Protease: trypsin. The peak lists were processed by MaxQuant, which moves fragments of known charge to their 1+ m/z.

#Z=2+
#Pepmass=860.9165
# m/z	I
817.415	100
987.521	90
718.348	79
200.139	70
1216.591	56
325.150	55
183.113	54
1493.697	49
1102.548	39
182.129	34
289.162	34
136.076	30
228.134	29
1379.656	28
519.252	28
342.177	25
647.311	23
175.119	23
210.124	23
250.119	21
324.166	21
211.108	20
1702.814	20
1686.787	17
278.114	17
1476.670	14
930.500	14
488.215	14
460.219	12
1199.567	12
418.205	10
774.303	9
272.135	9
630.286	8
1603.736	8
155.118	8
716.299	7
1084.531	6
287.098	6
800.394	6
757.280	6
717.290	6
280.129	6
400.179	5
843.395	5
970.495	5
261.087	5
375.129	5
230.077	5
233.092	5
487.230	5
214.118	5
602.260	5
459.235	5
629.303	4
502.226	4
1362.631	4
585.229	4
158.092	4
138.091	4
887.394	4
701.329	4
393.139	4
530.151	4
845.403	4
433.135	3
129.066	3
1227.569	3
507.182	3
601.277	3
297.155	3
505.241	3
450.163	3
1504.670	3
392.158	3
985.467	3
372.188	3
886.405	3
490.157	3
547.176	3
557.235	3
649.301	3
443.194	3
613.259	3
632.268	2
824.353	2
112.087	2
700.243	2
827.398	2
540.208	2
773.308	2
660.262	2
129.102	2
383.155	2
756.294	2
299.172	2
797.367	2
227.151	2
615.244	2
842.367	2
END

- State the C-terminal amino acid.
  Arginine, i.e. R.

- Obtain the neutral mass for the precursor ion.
  In daltons, 1719.818, from (m/z − 1.00728) × 2.

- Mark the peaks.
  y1 175.119
y2 289.162
y3 418.205
y4 519.252
y5 647.311
y6 718.348
y7 817.415
y8 930.500
y9 987.521
y10 1102.548
y11 1216.591
y12 1379.656
y13 1493.697
b2 228.134
b3 342.177
b4 505.241
y1-NH3 158.092
y2-NH3 272.135
y4-NH3 502.226
y5-H2O 629.303
y5-NH3 630.286
y7-NH3 800.394
y9-NH3 970.495
y10-H2O 1084.531
y11-NH3 1199.567
y12-NH3 1362.631
y13-NH3 1476.670
b2-H2O 210.124
b2-NH3 211.108
b3-H2O 324.166
b3-NH3 325.150
b4-H2O 487.230
b4-NH3 488.215
b5-H2O 601.277
b5-NH3 602.260
b6-H2O 716.299
b6-NH3 717.290
b7-NH3 774.303
b8-H2O 886.405
b8-NH3 887.394
b9-H2O 985.467
a2 200.139
VN internal 214.118
ND internal 230.077
NY-CO internal 250.119
NY internal 278.114
NDG internal 287.098
VAQ internal 299.172
NYN internal 392.158
YND internal 393.139
YNDG internal 450.163
NYND internal 507.182
imm. R-NH3 112.087
imm. Y 136.076

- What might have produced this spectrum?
  QVNYNDGIVAQTENR
Posterior probability: 0.99
Other candidates: none in contention